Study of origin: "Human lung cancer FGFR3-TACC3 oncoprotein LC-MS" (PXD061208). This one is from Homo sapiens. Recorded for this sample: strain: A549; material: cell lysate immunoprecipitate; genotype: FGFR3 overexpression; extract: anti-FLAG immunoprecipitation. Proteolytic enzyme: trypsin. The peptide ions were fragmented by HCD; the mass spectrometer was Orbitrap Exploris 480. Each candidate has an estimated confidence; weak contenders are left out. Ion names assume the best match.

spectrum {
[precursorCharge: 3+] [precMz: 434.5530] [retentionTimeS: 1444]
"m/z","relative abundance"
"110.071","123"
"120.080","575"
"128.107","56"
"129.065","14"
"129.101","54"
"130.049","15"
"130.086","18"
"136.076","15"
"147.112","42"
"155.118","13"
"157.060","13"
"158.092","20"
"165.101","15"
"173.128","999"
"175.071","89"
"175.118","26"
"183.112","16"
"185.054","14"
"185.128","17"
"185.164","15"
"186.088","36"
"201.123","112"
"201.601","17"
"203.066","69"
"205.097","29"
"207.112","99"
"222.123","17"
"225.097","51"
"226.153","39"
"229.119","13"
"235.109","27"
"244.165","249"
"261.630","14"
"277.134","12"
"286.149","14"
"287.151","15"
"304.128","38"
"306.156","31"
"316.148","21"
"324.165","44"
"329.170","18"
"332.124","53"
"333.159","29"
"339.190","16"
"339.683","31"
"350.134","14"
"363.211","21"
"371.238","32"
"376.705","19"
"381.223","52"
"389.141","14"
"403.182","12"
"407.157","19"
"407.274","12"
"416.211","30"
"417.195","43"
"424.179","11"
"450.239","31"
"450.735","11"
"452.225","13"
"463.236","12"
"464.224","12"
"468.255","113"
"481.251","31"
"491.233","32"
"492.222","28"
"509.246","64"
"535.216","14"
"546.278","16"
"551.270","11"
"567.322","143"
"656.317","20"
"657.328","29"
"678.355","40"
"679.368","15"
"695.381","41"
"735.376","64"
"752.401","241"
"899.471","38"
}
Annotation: 147.11: y1; 244.17: y2; 381.22: y3; 468.26: y4; 567.32: y5; 695.38: y6; 752.40: y7; 376.71: y7(2+); 899.47: y8; 450.24: y8(2+); 551.27: y10(2+); 201.12: b2; 316.15: b3; 403.18: b4; 129.10: y1-18; 130.09: y1-17; 226.15: y2-18; 363.21: y3-18; 678.36: y6-17; 339.19: y6-18(2+); 339.68: y6-17(2+); 735.38: y7-17; 183.11: b2-18; 173.13: a2; 158.09: GQ-28 internal; 175.07: DS-28 internal; 185.05: DS-18 internal; 186.09: GQ internal; 203.07: DS internal; 205.10: FG internal; 207.11: SF-28 internal; 225.10: SH internal; 229.12: ID internal; 235.11: SF internal; 306.16: VSH-18 internal; 324.17: VSH internal; 332.12: DSF-18 internal; 350.13: DSF internal; 407.16: DSFG internal; 452.23: QVSH internal; 110.07: Imm-H; 120.08: Imm-F
Leading candidate: SIDSFGQVSHPK [firm]
Mass error: -3.1 ppm | Matched intensity: 82% | Bond coverage: 10 of 11 | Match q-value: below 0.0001 | Protein match: Spermatogenesis-associated serine-rich protein 2 (SPATS2, Q86XZ4) | Protein's organism: Homo sapiens | Neutral mass: 1300.637 Da